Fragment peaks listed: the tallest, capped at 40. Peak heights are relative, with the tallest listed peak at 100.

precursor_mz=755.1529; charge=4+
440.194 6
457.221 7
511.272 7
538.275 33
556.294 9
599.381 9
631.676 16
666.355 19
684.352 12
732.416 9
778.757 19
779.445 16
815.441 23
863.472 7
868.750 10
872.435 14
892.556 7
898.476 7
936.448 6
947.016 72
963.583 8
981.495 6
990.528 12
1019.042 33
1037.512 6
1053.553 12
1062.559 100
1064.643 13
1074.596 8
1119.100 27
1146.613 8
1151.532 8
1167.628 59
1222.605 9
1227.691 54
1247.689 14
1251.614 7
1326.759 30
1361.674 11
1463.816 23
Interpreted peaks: y4 (538.275); y6 +LK (779.445); y8 +AL (963.583); y10 +YT (1227.691); y11 +V (1326.759); y12 +H (1463.816); y12^2+ (732.416); y15^2+ +ANF (898.476); y16^2+ +P (947.016); y16^3+ (631.676); y17^2+ +S (990.528); y18^2+ +G (1019.042); y19^2+ +S (1062.559); y20^2+ +L (1119.100); y21^2+ +P (1167.628); y21^3+ (778.757); b4 (457.221); b5 +V (556.294); b6 +Q (684.352); b12 (1222.605); y19-18^2+ (1053.553); b4-17 (440.194)
Call: WGVNVQPLSGSPANFHVYTALLKPHER, 0.99
PTMs: none
Theoretical neutral mass: 3016.5672 Da
Mass error: +5.1 ppm
Neutral mass: 3016.582 Da
Order not shown by the fragments: W1-N4, A13-F15, Y18-T19, A20-L21, L22-K23, P24-R27

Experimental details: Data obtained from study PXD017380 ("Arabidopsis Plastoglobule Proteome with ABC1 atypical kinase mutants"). The sample was prepared from Arabidopsis thaliana. Conditions of this sample: strain: Col-0; time: 2.5 weeks growth; medium: soil, 16 hour photoperiod. Proteolysis: trypsin. Instrument of acquisition: Q Exactive.